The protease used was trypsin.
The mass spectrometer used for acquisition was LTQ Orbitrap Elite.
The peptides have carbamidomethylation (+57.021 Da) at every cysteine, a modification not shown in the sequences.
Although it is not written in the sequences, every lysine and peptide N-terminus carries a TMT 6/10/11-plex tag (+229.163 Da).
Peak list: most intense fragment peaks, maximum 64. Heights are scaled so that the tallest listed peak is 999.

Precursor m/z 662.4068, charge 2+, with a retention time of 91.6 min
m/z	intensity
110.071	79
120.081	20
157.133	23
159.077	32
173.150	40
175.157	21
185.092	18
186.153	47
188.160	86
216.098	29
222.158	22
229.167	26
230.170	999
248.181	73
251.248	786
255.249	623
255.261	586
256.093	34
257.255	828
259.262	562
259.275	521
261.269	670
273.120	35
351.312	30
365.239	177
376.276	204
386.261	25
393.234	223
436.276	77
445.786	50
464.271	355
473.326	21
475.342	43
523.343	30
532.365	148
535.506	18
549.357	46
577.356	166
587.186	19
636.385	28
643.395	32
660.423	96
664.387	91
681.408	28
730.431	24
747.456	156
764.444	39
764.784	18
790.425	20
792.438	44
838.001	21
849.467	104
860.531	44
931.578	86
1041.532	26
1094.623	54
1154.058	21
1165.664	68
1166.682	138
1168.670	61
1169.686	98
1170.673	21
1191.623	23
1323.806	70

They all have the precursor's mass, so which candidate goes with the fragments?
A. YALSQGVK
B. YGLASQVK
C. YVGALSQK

Answer A: YALSQGVK. b and y ions matched in the spectrum: 12 for A, 5 for B and 3 for C.

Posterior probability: 99%
Matched peaks:
  230.17 cleaved tag
  273.12 SQG internal
  365.24 a1
  376.28 y1
  393.23 b1
  436.28 a2
  464.27 b2
  475.34 y2
  532.37 y3
  549.36 a3
  577.36 b3
  643.40 y4-17
  660.42 y4
  664.39 b4
  730.43 y5-17
  747.46 y5
  792.44 b5
  849.47 b6
  931.58 y7
  1323.81 p